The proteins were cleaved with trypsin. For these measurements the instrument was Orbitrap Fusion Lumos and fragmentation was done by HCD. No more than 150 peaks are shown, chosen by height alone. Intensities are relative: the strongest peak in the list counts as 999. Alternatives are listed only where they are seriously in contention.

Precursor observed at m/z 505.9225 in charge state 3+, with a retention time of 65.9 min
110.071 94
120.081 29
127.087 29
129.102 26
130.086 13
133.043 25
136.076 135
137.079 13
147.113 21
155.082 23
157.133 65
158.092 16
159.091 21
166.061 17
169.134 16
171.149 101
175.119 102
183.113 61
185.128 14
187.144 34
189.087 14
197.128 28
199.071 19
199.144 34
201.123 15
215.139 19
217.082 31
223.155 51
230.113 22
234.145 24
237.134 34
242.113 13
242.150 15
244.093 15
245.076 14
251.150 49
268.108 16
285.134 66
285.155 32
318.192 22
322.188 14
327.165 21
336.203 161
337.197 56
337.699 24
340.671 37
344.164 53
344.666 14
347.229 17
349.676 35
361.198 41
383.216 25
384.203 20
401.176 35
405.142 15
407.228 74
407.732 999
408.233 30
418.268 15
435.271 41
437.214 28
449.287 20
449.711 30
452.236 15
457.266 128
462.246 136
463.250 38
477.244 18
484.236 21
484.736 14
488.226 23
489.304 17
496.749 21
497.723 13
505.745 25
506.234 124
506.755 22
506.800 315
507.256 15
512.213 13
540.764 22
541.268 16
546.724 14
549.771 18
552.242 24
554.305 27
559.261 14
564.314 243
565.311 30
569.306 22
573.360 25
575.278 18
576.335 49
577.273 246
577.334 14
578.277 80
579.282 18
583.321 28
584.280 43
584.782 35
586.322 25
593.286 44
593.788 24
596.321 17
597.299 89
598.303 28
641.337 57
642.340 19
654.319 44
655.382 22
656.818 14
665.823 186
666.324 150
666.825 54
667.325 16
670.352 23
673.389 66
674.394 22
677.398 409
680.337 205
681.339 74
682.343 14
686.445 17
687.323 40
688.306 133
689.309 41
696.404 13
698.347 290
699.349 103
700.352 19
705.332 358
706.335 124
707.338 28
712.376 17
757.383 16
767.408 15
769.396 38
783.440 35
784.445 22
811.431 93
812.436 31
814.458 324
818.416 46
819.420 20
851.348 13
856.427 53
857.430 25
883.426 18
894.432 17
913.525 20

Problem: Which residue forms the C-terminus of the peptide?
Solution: R, that is, arginine.

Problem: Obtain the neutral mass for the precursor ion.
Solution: The expression (m/z − 1.00728) × 3 evaluates to 1514.746 Da.

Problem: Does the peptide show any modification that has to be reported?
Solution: No modifications to list.

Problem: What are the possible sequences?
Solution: DERPVTIQDTWR (0.99)

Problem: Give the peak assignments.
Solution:
y1-17	158.09
W immonium	159.09
y1	175.12
a2	217.08
b2	245.08
b6-18^2	340.67
y5-18^2	344.16
y5-18^2 M+1	344.67
b6^2	349.68
y2	361.20
b3	401.18
y3	462.25
y3 M+1	463.25
y4-18	559.26
a5	569.31
y4	577.27
y4 M+1	578.28
y4 M+2	579.28
b5	597.30
b5 M+1	598.30
a6	670.35
b6-18	680.34
b6-18 M+1	681.34
b6-18 M+2	682.34
y5-18	687.32
y5-17	688.31
y5-17 M+1	689.31
b6	698.35
b6 M+1	699.35
b6 M+2	700.35
y5	705.33
y5 M+1	706.34
y5 M+2	707.34
a7	783.44
a7 M+1	784.45
b7	811.43
b7 M+1	812.44
y6	818.42
y6 M+1	819.42

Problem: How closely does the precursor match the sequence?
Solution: Taking 505.9232 as the calculated m/z, the error equals -1.4 ppm.